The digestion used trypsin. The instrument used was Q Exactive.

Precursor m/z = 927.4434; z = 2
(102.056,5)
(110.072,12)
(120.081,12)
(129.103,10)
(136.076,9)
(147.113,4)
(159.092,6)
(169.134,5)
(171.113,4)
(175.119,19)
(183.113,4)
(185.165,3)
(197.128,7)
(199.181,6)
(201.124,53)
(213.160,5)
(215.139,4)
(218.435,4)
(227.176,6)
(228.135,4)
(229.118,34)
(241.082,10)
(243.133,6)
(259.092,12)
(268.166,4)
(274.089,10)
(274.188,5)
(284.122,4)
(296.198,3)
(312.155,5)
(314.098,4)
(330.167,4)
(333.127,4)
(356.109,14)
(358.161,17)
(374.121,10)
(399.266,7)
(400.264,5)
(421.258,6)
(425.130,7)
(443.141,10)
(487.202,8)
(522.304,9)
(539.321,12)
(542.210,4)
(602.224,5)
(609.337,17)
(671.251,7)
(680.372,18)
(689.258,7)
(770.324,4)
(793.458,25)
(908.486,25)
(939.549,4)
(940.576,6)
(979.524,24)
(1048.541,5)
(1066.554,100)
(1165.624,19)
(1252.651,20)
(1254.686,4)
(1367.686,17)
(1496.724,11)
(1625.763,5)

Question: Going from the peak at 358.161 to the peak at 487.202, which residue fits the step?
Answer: Spacing 129.041 -> glutamate (E), residue mass 129.043.

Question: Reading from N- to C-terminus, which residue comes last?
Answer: Arginine, i.e. R.

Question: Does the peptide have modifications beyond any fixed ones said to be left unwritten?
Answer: None to report.

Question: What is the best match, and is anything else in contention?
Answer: DIEEDSVSADLASTFVR (99%)

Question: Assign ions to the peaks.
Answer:
ion	m/z
imm(E)	102.056
imm(F)	120.081
y1	175.119
a2	201.124
int IE-28	215.139
b2	229.118
int EE-18	241.082
int IE	243.133
int EE	259.092
y2	274.188
a3	330.167
int EED-18	356.109
b3	358.161
int EED	374.121
y3	421.258
b4	487.202
y4	522.304
y5	609.337
b6-18	671.251
y6	680.372
b6	689.258
b7-18	770.324
y7	793.458
y8	908.486
y9	979.524
y10-18	1048.541
y10	1066.554
y11	1165.624
y12	1252.651
y13	1367.686
y14	1496.724
y15	1625.763